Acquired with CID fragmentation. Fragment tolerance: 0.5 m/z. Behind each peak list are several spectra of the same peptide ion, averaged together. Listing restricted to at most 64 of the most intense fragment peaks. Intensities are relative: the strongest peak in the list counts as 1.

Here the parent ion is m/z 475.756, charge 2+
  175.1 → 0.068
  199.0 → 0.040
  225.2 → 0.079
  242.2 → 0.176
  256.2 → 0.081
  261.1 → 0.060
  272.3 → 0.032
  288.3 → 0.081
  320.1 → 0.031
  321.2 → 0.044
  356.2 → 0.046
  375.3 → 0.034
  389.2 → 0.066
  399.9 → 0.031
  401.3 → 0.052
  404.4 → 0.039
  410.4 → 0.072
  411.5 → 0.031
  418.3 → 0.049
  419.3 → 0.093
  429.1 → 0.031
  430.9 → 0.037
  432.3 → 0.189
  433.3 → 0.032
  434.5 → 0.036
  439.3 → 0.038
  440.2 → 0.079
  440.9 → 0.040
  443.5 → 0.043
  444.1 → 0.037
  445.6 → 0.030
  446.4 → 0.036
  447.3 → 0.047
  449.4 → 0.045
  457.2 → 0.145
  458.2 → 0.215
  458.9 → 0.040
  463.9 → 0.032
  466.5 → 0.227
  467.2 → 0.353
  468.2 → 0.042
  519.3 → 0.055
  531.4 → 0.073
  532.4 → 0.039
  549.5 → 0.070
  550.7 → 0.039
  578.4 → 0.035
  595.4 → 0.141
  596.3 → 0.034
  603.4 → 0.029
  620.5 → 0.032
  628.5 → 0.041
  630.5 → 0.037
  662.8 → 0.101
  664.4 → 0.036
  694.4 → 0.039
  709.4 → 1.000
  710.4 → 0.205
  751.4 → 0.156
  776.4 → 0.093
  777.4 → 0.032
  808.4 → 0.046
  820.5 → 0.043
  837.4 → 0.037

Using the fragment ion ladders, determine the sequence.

Precursor: m/z 475.756; charge: 2+; neutral mass: 949.497 Da.

y-ion ladder, read starting at the C-terminus, from H2O plus a proton (19.018):
y1 175.1: +156.1 = R
y2 288.3: +113.2 = L/I
y3 375.3: +87.0 = S
y4 432.3: +57.0 = G
y5 595.4: +163.1 = Y
y6 709.4: +114.0 = N
y7 837.4: +128.0 = K/Q
The whole peptide (MH+) lies 113.1 above the last y ion, matching L/I

b ions in order from the N-terminus, measured from a proton (1.007):
b2 242.2: +241.2 = a gap (could be K/Q + L/I, in either order)
b3 356.2: +114.0 = N
b4 519.3: +163.1 = Y
b ion 776.4: +257.1 = a gap (could be A + W, or E + K/Q, or R + T, in either order)
Step from the last b ion to MH+ less water: 156.1 = R

The matched sequence, IQNYGSLR, has a theoretical mass of 949.498 Da. Telling L from I or K from Q takes more than these masses.

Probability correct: 99%
Ions assigned: 175.1 -> y1, 288.3 -> y2, 375.3 -> y3, 432.3 -> y4, 595.4 -> y5, 709.4 -> y6, 837.4 -> y7, 419.3 -> y7++, 242.2 -> b2, 356.2 -> b3, 519.3 -> b4, 776.4 -> b7, 225.2 -> b2-NH3, 467.2 -> prec-H2O++, 433.3 -> y4 isotope, 596.3 -> y5 isotope, 710.4 -> y6 isotope, 777.4 -> b7 isotope